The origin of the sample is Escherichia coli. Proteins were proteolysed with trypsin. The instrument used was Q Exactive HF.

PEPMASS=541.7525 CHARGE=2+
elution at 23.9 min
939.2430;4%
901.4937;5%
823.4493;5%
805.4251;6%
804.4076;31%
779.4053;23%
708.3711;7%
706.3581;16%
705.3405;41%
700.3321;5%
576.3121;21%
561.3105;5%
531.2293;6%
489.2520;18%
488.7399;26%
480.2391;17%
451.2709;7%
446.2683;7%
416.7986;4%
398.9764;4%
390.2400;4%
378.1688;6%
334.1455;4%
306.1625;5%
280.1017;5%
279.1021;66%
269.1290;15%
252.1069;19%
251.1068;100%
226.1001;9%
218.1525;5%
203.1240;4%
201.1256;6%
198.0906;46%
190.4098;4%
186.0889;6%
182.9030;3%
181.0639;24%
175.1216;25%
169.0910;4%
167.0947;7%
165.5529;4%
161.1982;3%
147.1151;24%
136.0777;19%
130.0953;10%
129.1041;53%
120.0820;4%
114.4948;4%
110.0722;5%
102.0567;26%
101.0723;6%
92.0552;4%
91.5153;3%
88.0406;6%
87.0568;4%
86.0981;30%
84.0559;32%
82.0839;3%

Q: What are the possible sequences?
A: DYVEGETAAK
Chance of being right: 99%

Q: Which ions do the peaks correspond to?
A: a1 at 88.0406, immonium E at 102.0567, y1-H2O at 129.1041, immonium Y at 136.0777, y1 at 147.1151, y2-NH3 at 201.1256, y2 at 218.1525, a2 at 251.1068, b2 at 279.1021, b3 at 378.1688, y4 at 390.2400, y6 at 576.3121, y7 at 705.3405, y8 at 804.4076

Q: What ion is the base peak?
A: Assignment for m/z 251.1068: a2, i.e. the first 2 residues (DY), charge 1+, minus CO.

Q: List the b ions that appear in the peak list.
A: b2 and b3.

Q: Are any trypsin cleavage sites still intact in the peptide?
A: No.